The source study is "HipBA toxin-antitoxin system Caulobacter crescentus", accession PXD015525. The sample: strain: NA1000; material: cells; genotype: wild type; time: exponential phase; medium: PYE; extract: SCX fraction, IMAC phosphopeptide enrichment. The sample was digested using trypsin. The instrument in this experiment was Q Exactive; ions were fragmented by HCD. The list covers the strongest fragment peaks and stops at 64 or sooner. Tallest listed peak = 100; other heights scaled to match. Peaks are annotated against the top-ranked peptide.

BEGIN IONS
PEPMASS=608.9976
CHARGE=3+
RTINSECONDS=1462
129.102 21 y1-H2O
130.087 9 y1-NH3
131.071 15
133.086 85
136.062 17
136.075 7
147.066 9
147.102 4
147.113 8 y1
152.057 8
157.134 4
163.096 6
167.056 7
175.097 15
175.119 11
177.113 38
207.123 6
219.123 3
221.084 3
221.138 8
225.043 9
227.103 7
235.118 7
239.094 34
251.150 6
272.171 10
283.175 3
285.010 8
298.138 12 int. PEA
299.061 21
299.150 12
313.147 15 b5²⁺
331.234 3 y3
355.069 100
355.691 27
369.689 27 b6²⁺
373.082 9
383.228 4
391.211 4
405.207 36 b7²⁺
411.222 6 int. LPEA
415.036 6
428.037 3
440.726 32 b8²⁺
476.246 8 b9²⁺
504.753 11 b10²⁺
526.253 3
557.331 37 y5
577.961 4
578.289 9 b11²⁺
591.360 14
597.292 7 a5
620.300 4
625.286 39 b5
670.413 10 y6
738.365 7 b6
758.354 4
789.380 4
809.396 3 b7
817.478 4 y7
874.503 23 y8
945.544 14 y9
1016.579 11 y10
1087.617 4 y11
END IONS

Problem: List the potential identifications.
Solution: MAREHLAAAGFLPEALK [confident, 99%]

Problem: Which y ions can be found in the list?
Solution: y1, y3, y5, y6, y7, y8, y9, y10 and y11.